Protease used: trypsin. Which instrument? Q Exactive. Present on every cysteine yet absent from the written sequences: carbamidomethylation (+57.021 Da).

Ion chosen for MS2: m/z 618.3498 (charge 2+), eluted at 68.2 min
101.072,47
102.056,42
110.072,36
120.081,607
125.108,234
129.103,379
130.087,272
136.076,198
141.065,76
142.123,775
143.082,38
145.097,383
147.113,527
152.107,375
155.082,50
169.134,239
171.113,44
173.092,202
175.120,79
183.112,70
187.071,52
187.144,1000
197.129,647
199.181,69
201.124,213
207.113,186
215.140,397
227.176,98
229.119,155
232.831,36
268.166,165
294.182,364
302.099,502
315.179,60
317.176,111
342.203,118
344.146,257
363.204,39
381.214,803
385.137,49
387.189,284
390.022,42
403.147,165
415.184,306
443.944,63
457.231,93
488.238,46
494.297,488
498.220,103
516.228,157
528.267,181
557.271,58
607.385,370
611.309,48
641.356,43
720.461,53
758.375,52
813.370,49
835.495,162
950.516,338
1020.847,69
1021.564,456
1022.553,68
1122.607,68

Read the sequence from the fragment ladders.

Precursor m/z 618.3498 at 2+ works out to 1234.685 Da neutral mass.

We read the y series from the C-terminus, starting from water plus a proton (19.018):
y1 147.113: +128.095 = K
y2 294.182: +147.069 = F
y3 381.214: +87.032 = S
y4 494.297: +113.083 = L/I
y5 607.385: +113.088 = L/I
y6 720.461: +113.076 = L/I
y7 835.495: +115.034 = D
y8 950.516: +115.021 = D
y9 1021.564: +71.048 = A
y10 1122.607: +101.043 = T
What is left from the last y ion to MH+: 113.09 = L/I

Here is the b series, read from the N-terminus and starting from a proton (1.007):
b2 215.140: +214.133 = a gap consistent with L/I + T
b? 516.228: +301.088 = a gap consistent with D + W

The match is the peptide LTADDIILSFK. Its calculated mass is 1234.681 Da. The ladders do not distinguish L from I.

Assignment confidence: 99%
Fragment assignments:
120.081	immonium F
129.103	y1-H2O
130.087	y1-NH3
145.097	int TA-CO
147.113	y1
155.082	int TA-H2O
173.092	int TA
183.112	int LS-H2O
187.071	int AD
187.144	a2
197.129	b2-H2O
199.181	int II-CO
201.124	int LS
215.140	b2
227.176	int II
229.119	int DI
268.166	b3-H2O
294.182	y2
302.099	int ADD
342.203	int DII
344.146	int DDI
363.204	y3-H2O
381.214	y3
403.147	int TADD
415.184	int ADDI
457.231	int DDII
488.238	a5
494.297	y4
498.220	b5-H2O
516.228	b5
607.385	y5
611.309	b6-H2O
720.461	y6
835.495	y7
950.516	y8
1021.564	y9
1122.607	y10